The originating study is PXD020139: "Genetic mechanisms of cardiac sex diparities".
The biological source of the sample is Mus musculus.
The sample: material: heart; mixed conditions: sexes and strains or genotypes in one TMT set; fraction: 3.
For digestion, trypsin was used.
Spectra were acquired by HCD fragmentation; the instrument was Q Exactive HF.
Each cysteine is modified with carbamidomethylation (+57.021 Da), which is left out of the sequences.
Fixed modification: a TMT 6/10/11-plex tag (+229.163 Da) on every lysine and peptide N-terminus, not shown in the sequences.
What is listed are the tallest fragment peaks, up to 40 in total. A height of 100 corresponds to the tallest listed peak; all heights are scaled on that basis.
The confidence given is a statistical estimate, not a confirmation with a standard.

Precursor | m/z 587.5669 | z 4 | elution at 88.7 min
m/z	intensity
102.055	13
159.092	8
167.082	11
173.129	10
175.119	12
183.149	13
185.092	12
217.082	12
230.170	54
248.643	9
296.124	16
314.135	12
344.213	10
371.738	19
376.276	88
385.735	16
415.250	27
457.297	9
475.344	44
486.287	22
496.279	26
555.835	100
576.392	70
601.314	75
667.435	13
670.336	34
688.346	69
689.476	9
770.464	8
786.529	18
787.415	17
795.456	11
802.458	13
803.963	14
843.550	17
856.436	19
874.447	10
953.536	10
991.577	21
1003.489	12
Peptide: NAADSVSEPSESTGPITVK
Assignment confidence: very strong, 99%
PTMs: only the fixed ones
Chemical formula: C94[13C]8H169N23[15N]2O37
Precursor error: +2.8 ppm
Explained intensity: 68%
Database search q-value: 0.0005
From protein: Titin (Ttn, A2ASS6)
Protein positions: 27552-27570
Assignments:
y1: 376.276
y2: 475.344
y3: 576.392
y4: 689.476
y5: 786.529
y6: 843.550
b1: 344.213
b2: 415.250
b3: 486.287
b4: 601.314
b5: 688.346
b6: 787.415
b7: 874.447
b8: 1003.489
b5-H2O: 670.336
b7-H2O: 856.436
PS-H2O internal: 167.082
PS internal: 185.092
SE internal: 217.082
SEP-H2O internal: 296.124
SEP internal: 314.135
Imm-E: 102.055
intact tag: 230.170